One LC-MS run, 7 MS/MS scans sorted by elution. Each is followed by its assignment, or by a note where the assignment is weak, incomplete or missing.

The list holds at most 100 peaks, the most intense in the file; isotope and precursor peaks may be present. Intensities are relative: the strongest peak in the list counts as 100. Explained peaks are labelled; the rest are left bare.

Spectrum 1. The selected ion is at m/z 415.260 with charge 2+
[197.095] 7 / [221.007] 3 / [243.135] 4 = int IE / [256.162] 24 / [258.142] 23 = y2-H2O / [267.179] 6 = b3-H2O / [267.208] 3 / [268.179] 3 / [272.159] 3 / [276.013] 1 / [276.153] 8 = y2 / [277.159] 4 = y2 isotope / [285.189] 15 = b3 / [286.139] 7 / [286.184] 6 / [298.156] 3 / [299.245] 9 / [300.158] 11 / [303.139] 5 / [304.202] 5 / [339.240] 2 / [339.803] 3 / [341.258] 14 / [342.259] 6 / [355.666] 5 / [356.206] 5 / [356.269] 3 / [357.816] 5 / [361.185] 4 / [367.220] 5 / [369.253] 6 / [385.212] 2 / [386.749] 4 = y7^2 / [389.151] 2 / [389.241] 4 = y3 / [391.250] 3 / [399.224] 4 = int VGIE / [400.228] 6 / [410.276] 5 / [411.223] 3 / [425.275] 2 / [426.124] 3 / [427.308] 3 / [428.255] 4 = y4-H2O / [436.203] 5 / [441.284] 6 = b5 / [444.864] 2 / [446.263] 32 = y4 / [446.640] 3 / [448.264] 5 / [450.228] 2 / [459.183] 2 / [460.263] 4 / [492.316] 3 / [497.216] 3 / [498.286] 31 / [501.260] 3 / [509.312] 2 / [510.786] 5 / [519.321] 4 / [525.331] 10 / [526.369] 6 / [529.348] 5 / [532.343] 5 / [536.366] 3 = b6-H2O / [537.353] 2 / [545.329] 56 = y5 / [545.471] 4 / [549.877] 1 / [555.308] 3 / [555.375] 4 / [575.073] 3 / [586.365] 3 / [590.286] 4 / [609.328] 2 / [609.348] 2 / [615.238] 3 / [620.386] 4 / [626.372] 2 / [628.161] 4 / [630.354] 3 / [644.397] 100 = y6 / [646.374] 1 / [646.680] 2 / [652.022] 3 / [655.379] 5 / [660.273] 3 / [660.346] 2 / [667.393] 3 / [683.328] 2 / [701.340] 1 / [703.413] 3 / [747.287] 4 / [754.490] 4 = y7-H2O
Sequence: GKVVGIEK
Probability correct: 0.99
PTMs: none
Theoretical neutral mass: 828.5069 Da

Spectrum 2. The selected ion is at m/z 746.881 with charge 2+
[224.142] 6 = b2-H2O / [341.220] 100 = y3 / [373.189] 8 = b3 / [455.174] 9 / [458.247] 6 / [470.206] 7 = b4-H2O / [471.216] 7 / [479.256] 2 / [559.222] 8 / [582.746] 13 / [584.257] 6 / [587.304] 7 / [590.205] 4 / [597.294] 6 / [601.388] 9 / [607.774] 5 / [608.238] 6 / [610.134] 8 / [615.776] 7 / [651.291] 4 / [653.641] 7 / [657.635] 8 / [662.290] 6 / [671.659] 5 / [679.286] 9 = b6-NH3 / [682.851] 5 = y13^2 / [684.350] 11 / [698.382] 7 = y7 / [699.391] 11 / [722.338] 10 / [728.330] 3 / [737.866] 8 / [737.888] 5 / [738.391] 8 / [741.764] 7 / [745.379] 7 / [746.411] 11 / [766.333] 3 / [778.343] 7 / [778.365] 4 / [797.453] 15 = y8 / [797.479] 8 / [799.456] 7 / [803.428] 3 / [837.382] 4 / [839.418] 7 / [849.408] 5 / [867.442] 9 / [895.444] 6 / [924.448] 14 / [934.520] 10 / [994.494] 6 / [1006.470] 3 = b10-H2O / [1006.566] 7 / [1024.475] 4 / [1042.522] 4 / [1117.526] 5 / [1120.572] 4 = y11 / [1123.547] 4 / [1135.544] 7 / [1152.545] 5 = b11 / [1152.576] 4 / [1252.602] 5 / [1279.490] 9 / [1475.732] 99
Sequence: QLMDHAVAGTQPPK
Probability correct: 0.90
PTMs: none
Theoretical neutral mass: 1491.7504 Da

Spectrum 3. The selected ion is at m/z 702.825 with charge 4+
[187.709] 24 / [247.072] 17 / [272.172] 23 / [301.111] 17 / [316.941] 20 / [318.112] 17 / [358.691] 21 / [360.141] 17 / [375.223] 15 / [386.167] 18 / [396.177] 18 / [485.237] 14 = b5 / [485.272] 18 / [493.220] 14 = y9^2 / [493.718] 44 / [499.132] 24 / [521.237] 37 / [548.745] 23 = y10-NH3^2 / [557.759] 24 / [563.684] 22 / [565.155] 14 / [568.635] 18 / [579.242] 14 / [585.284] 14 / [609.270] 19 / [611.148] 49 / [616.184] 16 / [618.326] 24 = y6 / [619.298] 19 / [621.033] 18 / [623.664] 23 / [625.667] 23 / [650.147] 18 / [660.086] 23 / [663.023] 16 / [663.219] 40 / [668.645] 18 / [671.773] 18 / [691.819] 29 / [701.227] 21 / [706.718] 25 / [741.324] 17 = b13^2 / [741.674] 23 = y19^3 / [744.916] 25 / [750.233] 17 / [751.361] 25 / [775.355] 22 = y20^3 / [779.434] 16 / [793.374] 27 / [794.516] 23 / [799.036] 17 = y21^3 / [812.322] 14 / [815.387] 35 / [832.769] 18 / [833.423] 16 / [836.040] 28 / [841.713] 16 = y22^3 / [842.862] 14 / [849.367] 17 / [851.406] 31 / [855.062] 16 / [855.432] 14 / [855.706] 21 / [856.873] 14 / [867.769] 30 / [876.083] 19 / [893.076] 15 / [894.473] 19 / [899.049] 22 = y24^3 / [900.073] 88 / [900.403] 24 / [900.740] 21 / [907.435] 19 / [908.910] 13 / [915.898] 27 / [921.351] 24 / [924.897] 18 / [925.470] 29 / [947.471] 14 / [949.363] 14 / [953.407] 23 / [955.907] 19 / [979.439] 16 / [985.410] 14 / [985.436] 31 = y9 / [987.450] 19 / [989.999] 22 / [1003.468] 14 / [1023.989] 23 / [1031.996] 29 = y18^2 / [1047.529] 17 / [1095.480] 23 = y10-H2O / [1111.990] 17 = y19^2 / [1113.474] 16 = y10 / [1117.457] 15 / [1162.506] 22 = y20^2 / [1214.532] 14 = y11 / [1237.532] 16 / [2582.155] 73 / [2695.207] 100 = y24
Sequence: IDGQATC[Carbamidomethyl]YRPGDFLTQHDDTGVGER
Probability correct: 0.90
PTMs: carbamidomethylation on C7
Theoretical neutral mass: 2807.2569 Da

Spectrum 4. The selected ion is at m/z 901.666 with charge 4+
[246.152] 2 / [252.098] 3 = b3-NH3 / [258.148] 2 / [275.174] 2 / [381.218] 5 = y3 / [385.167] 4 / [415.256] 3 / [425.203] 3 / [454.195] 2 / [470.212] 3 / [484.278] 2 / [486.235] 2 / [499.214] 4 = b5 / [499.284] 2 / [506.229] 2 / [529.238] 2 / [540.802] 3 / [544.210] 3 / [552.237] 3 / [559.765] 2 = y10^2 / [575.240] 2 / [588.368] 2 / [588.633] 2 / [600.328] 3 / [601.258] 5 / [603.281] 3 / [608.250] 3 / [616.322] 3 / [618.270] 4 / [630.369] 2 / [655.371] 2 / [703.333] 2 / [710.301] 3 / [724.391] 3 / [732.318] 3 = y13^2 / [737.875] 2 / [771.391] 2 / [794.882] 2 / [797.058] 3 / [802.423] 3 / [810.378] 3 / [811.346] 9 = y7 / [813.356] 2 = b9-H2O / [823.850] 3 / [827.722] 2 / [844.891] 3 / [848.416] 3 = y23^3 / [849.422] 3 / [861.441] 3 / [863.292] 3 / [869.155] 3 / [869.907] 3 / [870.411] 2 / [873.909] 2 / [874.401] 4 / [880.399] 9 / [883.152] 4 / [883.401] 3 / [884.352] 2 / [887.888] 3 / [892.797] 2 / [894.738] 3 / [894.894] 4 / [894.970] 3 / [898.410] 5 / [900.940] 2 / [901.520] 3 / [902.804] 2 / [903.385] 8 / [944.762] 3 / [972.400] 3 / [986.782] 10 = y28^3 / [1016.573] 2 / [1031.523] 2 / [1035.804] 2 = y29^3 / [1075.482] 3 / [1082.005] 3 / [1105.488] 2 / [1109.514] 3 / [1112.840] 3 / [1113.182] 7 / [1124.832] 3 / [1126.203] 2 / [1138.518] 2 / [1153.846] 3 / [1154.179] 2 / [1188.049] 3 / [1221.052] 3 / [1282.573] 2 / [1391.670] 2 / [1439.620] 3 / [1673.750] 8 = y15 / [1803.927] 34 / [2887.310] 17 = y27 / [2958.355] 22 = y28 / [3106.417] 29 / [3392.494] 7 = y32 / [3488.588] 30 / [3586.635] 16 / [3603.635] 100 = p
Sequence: NPGTEFAGGDDHRGYALTAPLTEDGHIDEGEYAK
Probability correct: 0.90
PTMs: none
Theoretical neutral mass: 3602.6186 Da

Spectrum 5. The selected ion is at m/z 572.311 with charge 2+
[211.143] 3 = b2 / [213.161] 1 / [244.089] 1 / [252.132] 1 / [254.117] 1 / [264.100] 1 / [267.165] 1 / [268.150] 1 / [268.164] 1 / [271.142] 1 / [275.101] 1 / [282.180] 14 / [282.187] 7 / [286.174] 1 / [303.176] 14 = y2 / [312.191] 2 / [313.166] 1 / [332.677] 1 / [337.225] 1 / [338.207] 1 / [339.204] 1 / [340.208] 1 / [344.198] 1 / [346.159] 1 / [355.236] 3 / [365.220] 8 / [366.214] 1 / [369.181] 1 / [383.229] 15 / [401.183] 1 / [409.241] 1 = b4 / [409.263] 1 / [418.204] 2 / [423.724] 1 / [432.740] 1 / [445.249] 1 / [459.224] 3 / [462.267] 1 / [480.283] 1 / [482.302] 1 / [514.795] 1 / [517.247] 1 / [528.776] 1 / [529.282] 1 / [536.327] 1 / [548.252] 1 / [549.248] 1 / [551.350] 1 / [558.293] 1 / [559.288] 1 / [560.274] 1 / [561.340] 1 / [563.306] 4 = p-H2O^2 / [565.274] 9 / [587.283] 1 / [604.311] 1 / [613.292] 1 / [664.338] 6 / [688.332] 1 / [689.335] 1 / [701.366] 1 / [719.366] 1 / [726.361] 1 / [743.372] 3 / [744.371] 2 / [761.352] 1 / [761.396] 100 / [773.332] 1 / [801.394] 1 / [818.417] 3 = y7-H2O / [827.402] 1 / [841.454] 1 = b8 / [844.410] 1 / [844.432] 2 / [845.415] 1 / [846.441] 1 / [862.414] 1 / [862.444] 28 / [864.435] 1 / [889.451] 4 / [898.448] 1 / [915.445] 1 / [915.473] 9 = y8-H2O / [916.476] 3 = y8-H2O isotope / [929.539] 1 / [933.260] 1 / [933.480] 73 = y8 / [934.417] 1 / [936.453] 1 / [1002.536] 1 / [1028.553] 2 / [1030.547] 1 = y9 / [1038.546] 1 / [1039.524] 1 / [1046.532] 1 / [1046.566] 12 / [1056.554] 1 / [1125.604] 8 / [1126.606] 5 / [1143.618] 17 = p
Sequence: LPPTEFGVQR
Probability correct: 0.60

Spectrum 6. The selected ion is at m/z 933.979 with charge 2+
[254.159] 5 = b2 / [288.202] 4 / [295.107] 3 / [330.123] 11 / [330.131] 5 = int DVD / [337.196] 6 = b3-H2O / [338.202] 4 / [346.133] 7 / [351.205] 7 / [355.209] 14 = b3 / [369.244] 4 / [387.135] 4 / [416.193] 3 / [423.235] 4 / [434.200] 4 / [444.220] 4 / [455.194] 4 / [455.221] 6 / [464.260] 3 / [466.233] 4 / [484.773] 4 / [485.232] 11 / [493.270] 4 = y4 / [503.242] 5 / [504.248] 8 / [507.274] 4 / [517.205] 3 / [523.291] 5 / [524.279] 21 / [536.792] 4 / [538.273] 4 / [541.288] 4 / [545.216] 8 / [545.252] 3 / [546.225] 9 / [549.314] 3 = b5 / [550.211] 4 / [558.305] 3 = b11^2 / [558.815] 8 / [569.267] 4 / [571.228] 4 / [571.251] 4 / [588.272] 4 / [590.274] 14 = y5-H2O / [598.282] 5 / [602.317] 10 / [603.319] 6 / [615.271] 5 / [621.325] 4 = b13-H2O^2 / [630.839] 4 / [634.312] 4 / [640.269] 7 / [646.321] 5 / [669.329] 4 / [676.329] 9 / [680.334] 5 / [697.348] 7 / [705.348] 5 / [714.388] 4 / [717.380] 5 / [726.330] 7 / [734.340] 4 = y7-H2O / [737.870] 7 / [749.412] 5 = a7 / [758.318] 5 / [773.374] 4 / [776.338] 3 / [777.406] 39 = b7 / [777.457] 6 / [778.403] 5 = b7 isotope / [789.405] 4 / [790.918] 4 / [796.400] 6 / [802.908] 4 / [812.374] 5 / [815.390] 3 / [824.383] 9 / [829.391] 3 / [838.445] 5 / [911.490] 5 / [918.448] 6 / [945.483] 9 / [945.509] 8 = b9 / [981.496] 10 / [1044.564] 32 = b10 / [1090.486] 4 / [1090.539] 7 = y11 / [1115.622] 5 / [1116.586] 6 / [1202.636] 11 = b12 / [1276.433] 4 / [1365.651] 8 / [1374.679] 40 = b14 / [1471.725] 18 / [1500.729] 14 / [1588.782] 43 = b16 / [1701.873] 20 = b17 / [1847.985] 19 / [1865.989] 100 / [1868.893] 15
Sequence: RPTPPPMPAVASGDVDLF
Probability correct: 0.99
PTMs: none
Theoretical neutral mass: 1865.9346 Da

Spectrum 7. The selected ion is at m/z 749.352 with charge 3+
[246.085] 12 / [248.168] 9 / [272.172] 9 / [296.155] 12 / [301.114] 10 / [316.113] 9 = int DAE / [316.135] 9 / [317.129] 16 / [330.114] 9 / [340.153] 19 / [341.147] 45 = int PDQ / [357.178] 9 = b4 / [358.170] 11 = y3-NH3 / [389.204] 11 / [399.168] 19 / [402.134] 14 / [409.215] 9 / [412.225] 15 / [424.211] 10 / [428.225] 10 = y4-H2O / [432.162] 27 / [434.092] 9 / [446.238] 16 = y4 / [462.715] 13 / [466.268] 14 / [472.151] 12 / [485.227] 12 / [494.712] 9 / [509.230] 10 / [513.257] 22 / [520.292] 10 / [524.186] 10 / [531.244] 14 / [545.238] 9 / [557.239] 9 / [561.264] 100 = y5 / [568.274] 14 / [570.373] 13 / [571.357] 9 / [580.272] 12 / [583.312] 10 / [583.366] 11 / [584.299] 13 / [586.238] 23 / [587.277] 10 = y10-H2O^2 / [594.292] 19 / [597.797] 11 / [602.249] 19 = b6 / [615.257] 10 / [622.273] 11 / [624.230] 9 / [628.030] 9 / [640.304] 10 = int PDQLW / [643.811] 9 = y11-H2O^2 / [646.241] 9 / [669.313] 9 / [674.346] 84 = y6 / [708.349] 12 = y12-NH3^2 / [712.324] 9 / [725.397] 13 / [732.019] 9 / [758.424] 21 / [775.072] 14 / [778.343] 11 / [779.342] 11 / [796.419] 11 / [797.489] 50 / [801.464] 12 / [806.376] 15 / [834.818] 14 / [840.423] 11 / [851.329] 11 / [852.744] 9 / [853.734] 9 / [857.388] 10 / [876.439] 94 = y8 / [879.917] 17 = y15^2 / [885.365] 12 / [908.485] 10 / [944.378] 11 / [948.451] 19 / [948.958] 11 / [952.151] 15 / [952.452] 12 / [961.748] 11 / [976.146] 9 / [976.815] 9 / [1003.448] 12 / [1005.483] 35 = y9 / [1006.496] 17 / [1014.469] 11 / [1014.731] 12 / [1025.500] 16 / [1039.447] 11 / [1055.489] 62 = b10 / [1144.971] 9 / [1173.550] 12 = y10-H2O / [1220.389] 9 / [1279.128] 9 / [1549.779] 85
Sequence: GLGEMNPDQLWETTLDAEAR
Probability correct: 0.90
PTMs: none
Theoretical neutral mass: 2245.0321 Da

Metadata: This one is from Caulobacter vibrioides NA1000. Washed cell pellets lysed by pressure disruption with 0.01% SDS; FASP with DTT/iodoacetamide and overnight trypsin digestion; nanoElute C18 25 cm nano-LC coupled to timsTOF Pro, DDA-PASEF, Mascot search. Conditions of this sample: strain: NA1000; material: whole cells. Cleaved with trypsin. Source instrument: timsTOF Pro.